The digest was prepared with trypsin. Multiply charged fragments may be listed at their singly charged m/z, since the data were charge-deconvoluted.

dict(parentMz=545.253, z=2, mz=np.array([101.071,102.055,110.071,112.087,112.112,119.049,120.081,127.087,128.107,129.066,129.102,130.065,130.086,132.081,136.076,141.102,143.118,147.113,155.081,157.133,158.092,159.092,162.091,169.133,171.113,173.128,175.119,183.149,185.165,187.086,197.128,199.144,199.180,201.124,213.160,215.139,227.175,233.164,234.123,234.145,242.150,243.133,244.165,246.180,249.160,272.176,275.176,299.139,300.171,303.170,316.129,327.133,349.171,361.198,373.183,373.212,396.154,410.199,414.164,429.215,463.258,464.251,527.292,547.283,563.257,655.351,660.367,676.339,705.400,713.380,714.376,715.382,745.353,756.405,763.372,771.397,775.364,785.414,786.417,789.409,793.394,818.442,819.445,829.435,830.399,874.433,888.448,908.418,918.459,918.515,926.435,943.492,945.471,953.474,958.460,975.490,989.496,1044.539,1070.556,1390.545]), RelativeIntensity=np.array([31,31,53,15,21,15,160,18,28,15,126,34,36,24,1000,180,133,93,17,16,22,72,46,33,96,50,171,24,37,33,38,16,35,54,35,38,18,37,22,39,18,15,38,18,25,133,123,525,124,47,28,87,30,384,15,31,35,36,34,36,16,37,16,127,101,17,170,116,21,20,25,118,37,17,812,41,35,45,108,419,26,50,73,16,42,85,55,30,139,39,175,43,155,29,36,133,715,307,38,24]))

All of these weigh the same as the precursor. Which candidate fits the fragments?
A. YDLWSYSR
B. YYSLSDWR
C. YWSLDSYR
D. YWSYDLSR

Option B.

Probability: 99%
Peak labels:
mz,ion
175.119,y1
361.198,y2
563.257,y4
676.339,y5
763.372,y6
926.435,y7
327.133,b2
414.164,b3
158.092,y1-NH3
373.183,y6-H2O++
908.418,y7-H2O
396.154,b3-H2O
299.139,a2
112.087,imm. R-NH3
136.076,imm. Y
159.092,imm. W